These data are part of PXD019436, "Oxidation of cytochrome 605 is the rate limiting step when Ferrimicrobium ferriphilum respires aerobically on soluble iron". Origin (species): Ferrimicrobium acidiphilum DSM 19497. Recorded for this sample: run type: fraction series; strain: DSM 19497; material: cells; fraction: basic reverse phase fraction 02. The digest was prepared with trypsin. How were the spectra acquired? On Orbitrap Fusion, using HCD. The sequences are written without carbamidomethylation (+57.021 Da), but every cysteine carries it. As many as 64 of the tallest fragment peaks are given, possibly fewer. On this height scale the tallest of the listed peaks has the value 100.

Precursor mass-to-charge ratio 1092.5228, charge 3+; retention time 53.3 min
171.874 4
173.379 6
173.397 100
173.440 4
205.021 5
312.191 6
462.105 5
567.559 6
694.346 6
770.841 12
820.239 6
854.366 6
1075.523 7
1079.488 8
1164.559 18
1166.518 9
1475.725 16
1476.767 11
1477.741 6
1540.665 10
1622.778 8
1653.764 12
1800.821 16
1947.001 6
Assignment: GGTAYFAEGPGASPNYIFPLTPSTNFSVDNLA
Estimated confidence: 60%
Competing matches: none found
Peaks accounted for:
- int. PLT, 312.191
- b9, 854.366
- b12, 1079.488
- y11, 1164.559
- b13, 1166.518
- y14, 1475.725
- b16, 1540.665
- y15, 1622.778
- b17, 1653.764
- b18, 1800.821